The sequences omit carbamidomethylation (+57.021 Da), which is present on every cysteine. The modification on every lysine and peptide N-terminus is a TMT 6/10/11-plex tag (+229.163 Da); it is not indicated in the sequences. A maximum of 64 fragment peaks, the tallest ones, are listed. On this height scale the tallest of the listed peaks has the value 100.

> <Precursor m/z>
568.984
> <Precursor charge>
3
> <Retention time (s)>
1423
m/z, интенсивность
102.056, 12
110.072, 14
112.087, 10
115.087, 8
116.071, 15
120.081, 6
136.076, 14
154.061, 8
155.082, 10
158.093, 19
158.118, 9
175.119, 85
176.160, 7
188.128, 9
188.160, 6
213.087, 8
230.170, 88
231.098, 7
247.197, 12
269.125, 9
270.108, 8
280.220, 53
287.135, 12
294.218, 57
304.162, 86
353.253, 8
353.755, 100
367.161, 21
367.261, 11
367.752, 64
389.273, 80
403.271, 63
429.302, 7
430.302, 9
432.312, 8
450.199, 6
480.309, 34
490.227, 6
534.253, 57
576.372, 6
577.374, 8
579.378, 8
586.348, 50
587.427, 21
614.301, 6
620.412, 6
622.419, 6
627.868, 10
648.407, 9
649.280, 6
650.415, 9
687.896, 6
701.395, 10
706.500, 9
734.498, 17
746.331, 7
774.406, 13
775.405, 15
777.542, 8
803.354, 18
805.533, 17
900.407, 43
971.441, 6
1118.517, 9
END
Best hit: KFAPGPDTEER
ID confidence: high, 99%
Molecular formula: C70[13C]8H123N17[15N]2O23 | Monoisotopic mass: 1703.9248 Da | Intensity explained: 64% | Bonds covered: 9 of 10 | Order not fixed by the main ion series: T8-E9
Annotation:
  175.119 y1 +R
  304.162 y2 +E
  534.253 y4 +TE
  649.280 y5 +D
  746.331 y6 +P
  803.354 y7 +G
  900.407 y8 +P
  971.441 y9 +A
  1118.517 y10 +F
  587.427 b1 +K
  294.218 b1++
  734.498 b2 +F
  367.752 b2++
  805.533 b3 +A
  403.271 b3++
  480.309 b5++ +PG
  586.348 b7++ +PD
  701.395 b9++ +TE
  158.093 y1-NH3
  287.135 y2-NH3
  627.868 b8-H2O++
  706.500 a2
  777.542 a3
  155.082 int. PG
  213.087 int. PD
  231.098 int. TE
  270.108 int. GPD
  367.161 int. PGPD
  102.056 imm. E
  112.087 imm. R-NH3
  120.081 imm. F
  230.170 cleaved tag

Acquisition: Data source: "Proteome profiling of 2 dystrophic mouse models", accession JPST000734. Source species: Mus musculus. The proteins had been digested by trypsin. Acquisition: HCD on Q Exactive.